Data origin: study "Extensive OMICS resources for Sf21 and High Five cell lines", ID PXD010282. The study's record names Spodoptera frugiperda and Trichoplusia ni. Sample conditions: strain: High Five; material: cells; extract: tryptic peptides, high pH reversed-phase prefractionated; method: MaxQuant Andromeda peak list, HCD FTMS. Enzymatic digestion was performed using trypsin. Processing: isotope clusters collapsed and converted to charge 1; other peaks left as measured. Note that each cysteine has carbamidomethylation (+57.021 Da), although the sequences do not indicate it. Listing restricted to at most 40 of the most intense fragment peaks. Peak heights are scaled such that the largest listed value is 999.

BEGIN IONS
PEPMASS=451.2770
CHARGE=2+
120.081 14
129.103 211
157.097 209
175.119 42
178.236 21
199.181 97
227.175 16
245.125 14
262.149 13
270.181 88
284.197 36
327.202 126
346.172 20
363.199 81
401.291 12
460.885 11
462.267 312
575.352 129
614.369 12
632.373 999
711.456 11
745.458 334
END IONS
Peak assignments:
  175.12 y1+
  262.15 y2+
  363.20 y3+
  462.27 y4+
  575.35 y5+
  632.37 y6+
  745.46 y7+
  157.10 b1+
  270.18 b2+
  327.20 b3+
  245.13 y2-NH3+
  346.17 y3-NH3+
  129.10 a1+
  284.20 int(IGI)
Matches: {"[Carbamyl]-LIGIVTSR": "good, 90%"}
Modifications: carbamylation on the N-terminus
Chemical formula: C39H72N12O12
Monoisotopic mass: 900.5393 Da
Explained intensity: 93%
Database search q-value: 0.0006
Observed mass: 900.539 Da
Residues whose order the peaks leave open: none